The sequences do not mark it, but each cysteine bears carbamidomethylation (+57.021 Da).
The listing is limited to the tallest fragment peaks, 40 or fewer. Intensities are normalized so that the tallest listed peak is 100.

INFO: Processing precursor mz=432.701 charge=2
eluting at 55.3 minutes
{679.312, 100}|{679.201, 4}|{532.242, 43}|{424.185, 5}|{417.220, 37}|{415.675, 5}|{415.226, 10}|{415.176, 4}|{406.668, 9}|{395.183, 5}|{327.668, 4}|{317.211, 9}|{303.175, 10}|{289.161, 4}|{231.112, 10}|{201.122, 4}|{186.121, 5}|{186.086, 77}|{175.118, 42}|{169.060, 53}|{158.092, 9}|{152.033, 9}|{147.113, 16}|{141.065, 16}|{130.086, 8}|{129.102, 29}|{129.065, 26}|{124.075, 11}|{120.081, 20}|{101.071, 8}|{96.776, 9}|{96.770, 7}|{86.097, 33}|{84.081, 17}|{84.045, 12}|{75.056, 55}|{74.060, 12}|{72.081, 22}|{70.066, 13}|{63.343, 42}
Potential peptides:
* GQFDQNR, 99%
Elemental formula: C35H53N13O13
Calculated mass: 863.3886 Da
Explained intensity: 51%
Stretches of unproven order: G1-Q2
Peak annotations: 175.118 [y1] | 289.161 [y2] | 417.220 [y3] | 532.242 [y4] | 679.312 [y5] | 186.086 [b2] | 395.183 [y6-H2O++] | 169.060 [b2-NH3] | 158.092 [a2] | 424.185 [precursor-NH3++] | 84.045 [immonium Q-NH3] | 101.071 [immonium Q] | 120.081 [immonium F]

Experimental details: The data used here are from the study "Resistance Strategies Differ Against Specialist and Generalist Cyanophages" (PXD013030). Sample conditions: organism: Synechococcus; treatment: cyanophage infection. Peptides were produced with trypsin as the protease. Instrument: Q Exactive, HCD.